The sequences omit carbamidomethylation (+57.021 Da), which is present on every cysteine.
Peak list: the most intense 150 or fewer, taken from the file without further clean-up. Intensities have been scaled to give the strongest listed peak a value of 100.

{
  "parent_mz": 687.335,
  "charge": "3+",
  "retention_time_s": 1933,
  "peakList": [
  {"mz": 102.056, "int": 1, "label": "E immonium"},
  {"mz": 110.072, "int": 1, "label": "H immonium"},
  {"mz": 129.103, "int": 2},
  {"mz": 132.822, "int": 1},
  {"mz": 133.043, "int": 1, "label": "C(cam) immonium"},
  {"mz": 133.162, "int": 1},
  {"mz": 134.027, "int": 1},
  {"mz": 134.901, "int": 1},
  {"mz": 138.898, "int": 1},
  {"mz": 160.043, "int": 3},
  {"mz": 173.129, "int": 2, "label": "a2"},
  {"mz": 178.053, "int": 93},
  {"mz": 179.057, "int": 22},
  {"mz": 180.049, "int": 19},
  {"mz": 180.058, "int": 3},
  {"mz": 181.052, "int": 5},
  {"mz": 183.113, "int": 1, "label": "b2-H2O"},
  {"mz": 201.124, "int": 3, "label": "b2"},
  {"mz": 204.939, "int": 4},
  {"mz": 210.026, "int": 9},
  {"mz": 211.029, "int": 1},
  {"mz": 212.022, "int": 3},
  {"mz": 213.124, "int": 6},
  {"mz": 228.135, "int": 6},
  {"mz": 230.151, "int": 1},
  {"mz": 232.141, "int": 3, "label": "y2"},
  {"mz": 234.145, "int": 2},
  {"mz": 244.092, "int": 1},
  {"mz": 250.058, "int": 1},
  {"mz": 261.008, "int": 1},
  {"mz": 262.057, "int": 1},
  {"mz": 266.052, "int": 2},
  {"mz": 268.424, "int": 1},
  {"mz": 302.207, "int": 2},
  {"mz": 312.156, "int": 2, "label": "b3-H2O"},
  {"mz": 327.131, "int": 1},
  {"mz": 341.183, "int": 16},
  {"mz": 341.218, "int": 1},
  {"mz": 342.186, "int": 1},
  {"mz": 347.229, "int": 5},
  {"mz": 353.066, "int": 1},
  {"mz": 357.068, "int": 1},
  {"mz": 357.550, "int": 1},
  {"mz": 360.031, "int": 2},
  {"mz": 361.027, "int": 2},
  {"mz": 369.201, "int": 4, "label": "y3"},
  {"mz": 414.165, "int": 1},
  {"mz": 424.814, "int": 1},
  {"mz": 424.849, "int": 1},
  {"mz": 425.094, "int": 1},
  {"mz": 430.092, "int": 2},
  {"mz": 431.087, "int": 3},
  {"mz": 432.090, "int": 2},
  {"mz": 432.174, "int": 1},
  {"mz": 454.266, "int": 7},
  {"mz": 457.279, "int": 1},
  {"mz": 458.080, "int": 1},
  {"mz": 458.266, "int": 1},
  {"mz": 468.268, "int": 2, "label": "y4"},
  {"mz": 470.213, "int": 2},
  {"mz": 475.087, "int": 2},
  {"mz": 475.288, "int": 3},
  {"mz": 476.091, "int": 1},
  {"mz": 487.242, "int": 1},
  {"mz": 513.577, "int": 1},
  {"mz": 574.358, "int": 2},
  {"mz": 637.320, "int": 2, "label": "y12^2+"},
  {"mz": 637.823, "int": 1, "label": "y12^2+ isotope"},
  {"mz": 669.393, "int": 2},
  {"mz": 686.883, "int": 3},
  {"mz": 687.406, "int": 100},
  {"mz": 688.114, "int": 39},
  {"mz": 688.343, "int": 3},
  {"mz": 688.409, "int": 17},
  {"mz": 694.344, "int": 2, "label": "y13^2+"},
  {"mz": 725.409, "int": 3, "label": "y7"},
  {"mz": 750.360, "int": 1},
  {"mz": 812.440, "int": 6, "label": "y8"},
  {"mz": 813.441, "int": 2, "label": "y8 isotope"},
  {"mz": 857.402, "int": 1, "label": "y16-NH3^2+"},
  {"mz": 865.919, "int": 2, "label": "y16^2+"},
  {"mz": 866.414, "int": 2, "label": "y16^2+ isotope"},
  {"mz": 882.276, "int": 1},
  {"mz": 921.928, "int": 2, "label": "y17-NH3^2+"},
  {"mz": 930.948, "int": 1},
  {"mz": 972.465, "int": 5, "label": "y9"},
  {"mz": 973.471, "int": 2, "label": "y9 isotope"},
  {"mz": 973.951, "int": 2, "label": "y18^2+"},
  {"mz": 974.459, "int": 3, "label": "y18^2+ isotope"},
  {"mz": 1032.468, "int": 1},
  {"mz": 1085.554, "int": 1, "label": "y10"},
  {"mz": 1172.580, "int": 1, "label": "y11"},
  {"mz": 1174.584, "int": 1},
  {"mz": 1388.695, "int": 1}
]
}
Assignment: LSENTQNTSLCSGTVVHGR
Conf.: 99%
Modified residues: only the fixed ones | Elemental formula: C82H138N28O32S | Intensity explained: 11% | Backbone bonds with an ion: 13 of 18 | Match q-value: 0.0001 | Protein: Sentrin-specific protease 6 (SENP6, Q9GZR1) | Position in protein: 117-135 | Protein's organism: Homo sapiens | Observed mass: 2058.983 Da

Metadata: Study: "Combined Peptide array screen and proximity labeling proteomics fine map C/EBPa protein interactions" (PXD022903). Source species: Homo sapiens. Conditions of this sample: strain: NB4; material: cells; extract: neutravidin pulldown of biotinylated proteins; method: BioID, label-free DDA, Q Exactive HF-X. The peptides result from digestion with trypsin. Fragmentation was carried out by HCD.